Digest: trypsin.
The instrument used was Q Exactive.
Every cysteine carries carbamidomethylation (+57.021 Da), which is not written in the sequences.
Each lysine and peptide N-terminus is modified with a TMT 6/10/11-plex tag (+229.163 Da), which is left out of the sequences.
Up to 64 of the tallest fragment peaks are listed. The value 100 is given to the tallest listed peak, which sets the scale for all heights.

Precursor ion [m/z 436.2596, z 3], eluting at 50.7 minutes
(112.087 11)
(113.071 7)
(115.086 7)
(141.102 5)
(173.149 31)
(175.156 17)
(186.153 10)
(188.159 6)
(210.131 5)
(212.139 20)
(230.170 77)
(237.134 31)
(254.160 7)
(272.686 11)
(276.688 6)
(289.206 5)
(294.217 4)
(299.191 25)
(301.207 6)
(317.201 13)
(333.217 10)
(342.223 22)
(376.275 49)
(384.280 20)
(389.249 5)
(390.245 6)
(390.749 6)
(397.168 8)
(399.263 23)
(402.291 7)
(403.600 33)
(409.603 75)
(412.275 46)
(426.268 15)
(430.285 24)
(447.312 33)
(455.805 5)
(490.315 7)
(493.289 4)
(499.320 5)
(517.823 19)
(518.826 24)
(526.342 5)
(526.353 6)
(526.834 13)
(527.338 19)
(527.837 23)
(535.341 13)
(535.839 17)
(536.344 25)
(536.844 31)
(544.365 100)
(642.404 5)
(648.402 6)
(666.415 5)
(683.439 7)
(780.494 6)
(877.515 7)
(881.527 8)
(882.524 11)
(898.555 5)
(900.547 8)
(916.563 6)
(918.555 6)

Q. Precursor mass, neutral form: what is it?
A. M = (m/z − 1.00728) × 3 = 1305.757 Da.

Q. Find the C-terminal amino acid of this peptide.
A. It is lysine (K).

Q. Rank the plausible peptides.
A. S[+79.9663]LPRPAK (prob. 0.99)

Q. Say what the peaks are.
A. 112.087 -> immonium R-17; 230.170 -> tag ion; 272.686 -> y3(2+); 333.217 -> b4-98(2+); 342.223 -> y4-17(2+); 376.275 -> y1; 390.749 -> y5-17(2+); 397.168 -> b1; 399.263 -> y5(2+); 403.600 -> prec-98(3+); 412.275 -> b2-98; 430.285 -> y2-17; 447.312 -> y2; 455.805 -> y6(2+); 526.353 -> y3-18; 527.338 -> y3-17; 544.365 -> y3; 683.439 -> y4-17; 780.494 -> y5-17